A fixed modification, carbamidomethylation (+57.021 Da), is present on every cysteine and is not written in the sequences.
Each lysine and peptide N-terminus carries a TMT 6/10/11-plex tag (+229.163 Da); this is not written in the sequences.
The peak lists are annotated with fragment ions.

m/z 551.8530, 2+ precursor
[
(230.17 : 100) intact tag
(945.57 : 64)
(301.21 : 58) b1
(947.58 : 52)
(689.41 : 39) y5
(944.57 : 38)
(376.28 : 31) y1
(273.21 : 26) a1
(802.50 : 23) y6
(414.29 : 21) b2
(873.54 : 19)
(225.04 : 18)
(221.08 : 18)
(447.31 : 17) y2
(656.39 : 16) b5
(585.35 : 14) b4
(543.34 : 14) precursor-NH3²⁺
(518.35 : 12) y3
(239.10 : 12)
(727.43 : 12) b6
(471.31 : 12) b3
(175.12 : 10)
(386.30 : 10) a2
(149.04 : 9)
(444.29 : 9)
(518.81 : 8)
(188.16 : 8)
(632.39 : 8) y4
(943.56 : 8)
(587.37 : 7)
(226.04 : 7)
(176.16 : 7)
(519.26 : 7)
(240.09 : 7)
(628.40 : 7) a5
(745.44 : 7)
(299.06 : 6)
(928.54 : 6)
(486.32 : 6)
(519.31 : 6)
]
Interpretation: AIGNAAK [high, 99%]
Chemical formula: C43[13C]8H89N11[15N]2O13
Calculated mass: 1101.6912 Da
Precursor mass error: +0.2 ppm
Matched intensity: 55%
Backbone bonds with an ion: 6 of 6
Precursor neutral mass: 1101.691 Da
Order not shown by the fragments: none

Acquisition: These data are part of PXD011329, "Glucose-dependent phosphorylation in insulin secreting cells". Material from Rattus norvegicus was analysed. Sample details: strain: INS-1E; material: cell lysate; medium: Krebs-Ringer bicarbonate HEPES buffer; multiplexed conditions: high glucose 16.7 mM and low glucose 2.5 mM at 5, 30 and 60 min. Proteolysis was carried out with trypsin. Spectrometer: LTQ Orbitrap Elite.